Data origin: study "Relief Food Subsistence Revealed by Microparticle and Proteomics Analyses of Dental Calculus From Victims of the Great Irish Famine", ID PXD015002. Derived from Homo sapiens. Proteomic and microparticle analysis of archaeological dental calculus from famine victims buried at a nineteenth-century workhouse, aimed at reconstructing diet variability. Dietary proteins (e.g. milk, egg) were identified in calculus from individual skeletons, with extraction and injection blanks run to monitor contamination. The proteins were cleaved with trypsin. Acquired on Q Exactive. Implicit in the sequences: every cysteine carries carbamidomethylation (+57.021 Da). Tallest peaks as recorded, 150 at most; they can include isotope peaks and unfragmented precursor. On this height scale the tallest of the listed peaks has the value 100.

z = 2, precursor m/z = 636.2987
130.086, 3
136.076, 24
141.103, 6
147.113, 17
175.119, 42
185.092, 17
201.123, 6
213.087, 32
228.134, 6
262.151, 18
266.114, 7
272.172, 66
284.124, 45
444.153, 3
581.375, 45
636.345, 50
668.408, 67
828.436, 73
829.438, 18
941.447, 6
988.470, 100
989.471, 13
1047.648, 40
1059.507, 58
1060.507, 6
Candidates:
- DPACCSPIVPR: 0.99
PTMs: only the fixed ones; Chemical formula: C52H86N16O17S2; Calculated monoisotopic mass: 1270.5798 Da; Mass error: +2.4 ppm; Explained intensity: 77%; Organism: Homo sapiens; Residues the ladder does not order: D1-P2, P7-V9
Annotation: 175.119 (y1), 272.172 (y2), 581.375 (y5), 668.408 (y6), 828.436 (y7), 988.470 (y8), 1059.507 (y9), 213.087 (b2), 284.124 (b3), 444.153 (b4), 266.114 (b3-18), 185.092 (a2), 829.438 (y7 isotope), 989.471 (y8 isotope), 1060.507 (y9 isotope)